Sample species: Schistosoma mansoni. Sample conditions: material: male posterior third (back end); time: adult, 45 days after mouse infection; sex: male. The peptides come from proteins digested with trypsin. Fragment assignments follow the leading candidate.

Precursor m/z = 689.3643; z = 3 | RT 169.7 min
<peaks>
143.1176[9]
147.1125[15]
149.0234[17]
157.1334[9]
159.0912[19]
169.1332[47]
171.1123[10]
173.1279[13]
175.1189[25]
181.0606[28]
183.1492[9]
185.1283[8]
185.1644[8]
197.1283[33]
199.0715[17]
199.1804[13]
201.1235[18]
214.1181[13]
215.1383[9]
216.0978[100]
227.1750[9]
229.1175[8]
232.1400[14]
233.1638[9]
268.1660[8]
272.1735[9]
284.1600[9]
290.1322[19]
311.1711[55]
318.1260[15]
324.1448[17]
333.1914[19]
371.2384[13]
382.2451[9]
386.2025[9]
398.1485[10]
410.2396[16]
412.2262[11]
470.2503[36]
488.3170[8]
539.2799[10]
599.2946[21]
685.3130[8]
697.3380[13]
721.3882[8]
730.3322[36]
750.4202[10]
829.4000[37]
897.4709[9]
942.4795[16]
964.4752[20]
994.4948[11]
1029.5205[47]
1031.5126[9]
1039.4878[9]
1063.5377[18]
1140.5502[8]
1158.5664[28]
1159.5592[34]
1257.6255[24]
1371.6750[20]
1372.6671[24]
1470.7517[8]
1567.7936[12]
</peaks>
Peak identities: 147.1125 y1 +K, 333.1914 y2 +W, 470.2503 y3 +H, 599.2946 y4 +E, 730.3322 y5 +M, 829.4000 y6 +V, 942.4795 y7 +I, 1029.5205 y8 +S, 1158.5664 y9 +E, 1257.6255 y10 +V, 1371.6750 y11 +N, 1470.7517 y12 +V, 1567.7936 y13 +P, 216.0978 b2 +SQ, 386.2025 b4 +IG, 1140.5502 y9-H2O, 199.0715 b2-NH3, 311.1711 b3-H2O, 143.1176 internal IG-CO, 169.1332 internal PV-CO, 171.1123 internal IG, 173.1279 internal SI-CO, 197.1283 internal PV, 201.1235 internal SI, 214.1181 internal VN, 229.1175 internal VE, 268.1660 internal GLP, 324.1448 internal HW, 398.1485 internal MEH, 410.2396 internal PVNV, 539.2799 internal PVNVE, 159.0912 imm. W, 1372.6671 y11 M+1
Candidates: {"SQIGLPVNVESIVMEHWK": "99%"}
Mods: none
Precursor error: +2.1 ppm
Bonds covered: 15 of 17
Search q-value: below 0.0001
From protein: phosphoglucomutase (alpha-D-glucose-1,6-bisphosphate-dependent) (A0A5K4FE41)
Organism: Schistosoma mansoni
Residues whose order the peaks leave open: S1-Q2, I3-G4